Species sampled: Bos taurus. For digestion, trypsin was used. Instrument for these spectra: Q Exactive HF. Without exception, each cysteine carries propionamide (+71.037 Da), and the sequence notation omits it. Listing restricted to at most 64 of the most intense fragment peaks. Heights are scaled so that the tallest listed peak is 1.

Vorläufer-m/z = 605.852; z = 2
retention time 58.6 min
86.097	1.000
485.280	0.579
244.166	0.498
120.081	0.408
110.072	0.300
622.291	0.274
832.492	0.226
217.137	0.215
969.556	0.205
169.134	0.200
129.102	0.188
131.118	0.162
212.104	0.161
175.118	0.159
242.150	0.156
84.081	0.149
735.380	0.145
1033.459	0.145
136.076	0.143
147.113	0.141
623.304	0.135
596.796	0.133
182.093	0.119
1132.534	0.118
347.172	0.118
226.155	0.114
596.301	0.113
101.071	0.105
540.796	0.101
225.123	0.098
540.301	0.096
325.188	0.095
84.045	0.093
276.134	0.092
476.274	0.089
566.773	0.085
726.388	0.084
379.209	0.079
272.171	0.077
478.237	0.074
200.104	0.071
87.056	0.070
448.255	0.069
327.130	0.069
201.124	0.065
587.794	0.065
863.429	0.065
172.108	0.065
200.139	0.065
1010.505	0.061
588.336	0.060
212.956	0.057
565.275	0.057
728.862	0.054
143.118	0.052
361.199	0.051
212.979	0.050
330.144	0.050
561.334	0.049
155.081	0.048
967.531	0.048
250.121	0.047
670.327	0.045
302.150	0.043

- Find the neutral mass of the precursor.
  The calculation (m/z − 1.00728) × 2 returns 1209.689 Da.

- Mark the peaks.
  immonium Q-NH3 84.045
immonium K-NH3 84.081
immonium L/I 86.097
immonium Q 101.071
immonium H 110.072
immonium F 120.081
y1-H2O 129.102
y1 147.113
b2-NH3 225.123
y2-H2O 226.155
b2 242.150
y2 244.166
internal-GFP 302.150
b3-H2O 361.199
b3 379.209
y4 448.255
y9-H2O^2 476.274
y9^2 485.280
y10-H2O^2 540.301
y10-NH3^2 540.796
y5 561.334
y8 832.492
b9 967.531
y9 969.556

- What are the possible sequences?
  1. LQHGTILGFPK (99%)